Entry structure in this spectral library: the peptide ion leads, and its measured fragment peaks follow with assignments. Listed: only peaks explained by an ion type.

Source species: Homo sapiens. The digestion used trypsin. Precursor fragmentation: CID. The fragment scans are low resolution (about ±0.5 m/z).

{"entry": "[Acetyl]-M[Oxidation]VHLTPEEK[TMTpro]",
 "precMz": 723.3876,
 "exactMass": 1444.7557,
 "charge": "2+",
 "mz_array": [426.08, 427.24, 451.47, 539.37, 570.29, 579.71, 580.33, 612.31, 622.35, 640.30, 806.45, 807.47, 907.55, 908.52, 1020.62, 1021.63],
 "intensity_array": [329, 67, 57, 207, 231, 311, 49, 67, 164, 249, 1000, 133, 421, 204, 73, 35],
 "annotation": ["b3", "b3 isotope", "y1", "b4", "y7-H2O++", "y7++", "y2", "a5", "b5-H2O", "b5", "y4", "y4 isotope", "y5", "y5 isotope", "y6", "y6 isotope"]}
Confidence in the match: 0.95

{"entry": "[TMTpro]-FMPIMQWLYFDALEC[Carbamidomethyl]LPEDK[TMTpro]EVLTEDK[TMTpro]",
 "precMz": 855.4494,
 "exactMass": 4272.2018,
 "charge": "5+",
 "mz_array": [451.29, 566.32, 567.28, 662.29, 695.38, 771.82, 793.45, 796.49, 909.51, 956.16, 975.02, 981.23, 1012.50, 1045.63],
 "intensity_array": [314, 860, 183, 281, 174, 390, 217, 281, 248, 218, 1000, 298, 600, 798],
 "annotation": ["y1", "y2", "y2 isotope", "b3-H2O", "y3", "y14+++", "b4", "y4", "y5", "y11++", "y19+++", "b13++", "y20+++ or y12++", "b14++"]}
Confidence in the match: 0.99